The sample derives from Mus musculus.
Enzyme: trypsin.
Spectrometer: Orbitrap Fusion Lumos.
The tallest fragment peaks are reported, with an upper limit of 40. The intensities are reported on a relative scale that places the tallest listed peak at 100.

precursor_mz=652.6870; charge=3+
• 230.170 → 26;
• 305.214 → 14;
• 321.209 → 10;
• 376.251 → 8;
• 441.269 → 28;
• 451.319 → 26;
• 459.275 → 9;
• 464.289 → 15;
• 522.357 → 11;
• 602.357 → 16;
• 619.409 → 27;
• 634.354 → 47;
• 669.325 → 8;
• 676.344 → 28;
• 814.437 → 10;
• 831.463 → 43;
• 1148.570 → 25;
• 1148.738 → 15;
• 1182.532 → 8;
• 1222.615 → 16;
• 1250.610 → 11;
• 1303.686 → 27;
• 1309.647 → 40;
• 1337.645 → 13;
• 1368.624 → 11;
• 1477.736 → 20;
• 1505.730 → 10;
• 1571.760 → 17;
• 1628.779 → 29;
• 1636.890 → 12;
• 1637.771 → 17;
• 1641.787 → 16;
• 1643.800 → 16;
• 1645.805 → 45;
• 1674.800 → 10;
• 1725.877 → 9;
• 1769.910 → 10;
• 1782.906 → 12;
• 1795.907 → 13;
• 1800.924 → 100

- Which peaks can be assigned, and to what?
  m/z 305.214: cleaved tag
m/z 376.251: b1
m/z 451.319: y1
m/z 522.357: y2
m/z 602.357: b3-NH3
m/z 619.409: y3
m/z 669.325: b10(2+)
m/z 814.437: b5-NH3
m/z 831.463: b5
m/z 1222.615: y9-H2O
m/z 1250.610: b9
m/z 1309.647: a10
m/z 1337.645: b10
m/z 1477.736: a12
m/z 1505.730: b12

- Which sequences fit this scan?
  1) [TMTpro]-ASRPDATC[Carbamidomethyl]SSPAK[TMTpro] - 99%